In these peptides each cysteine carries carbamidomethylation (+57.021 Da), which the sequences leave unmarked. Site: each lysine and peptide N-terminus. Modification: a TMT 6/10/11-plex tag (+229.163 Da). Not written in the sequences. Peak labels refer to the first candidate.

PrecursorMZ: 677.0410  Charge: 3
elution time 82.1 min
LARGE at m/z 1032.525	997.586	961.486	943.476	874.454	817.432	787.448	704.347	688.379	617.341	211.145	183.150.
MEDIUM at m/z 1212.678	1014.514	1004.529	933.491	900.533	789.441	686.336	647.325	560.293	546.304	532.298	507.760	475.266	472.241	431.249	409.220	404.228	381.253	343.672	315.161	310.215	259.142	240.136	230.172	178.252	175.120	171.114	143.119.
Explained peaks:
175.120: y1
404.228: y3
475.266: y4
546.304: y5
617.341: y6
688.379: y7
787.448: y8
900.533: y9
997.586: y10
1212.678: y13
431.249: b2
560.293: b3
647.325: b4
704.347: b5
817.432: b6
874.454: b7
961.486: b8
1032.525: b9
259.142: y2-NH3
686.336: b5-H2O
943.476: b8-H2O
1014.514: b9-H2O
532.298: a3
789.441: a6
933.491: a8
1004.529: a9
143.119: GL-CO internal
171.114: GL internal
183.150: PI-CO internal
211.145: PI internal
310.215: PIV internal
381.253: APIV internal
230.172: intact tag
Best match: SNESGLGSAPIVAAAAQTR
Confidence: 99%
Mods: only the fixed ones; Chemical formula: C82[13C]4H146N25[15N]O30; Calculated monoisotopic mass: 2028.0803 Da; Bonds covered: 16 of 18; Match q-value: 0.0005; From protein: Amino acid carrier protein (Dhaf_4884, B8G0E2); Position in protein: 272-290; Taxon: Desulfitobacterium hafniense; Precursor neutral mass: 2028.101 Da; Stretches of unproven order: S1-N2, Q17-T18

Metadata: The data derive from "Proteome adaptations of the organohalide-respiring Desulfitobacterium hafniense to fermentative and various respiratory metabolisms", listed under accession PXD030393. The sample originates from Desulfitobacterium hafniense DCB-2. Experimental condition: strain: DCB-2; material: cells; extract: OFF-Gel peptide fraction; fraction: 08. The sample was digested using trypsin. MS2 spectra: HCD, acquired on Orbitrap Fusion Lumos.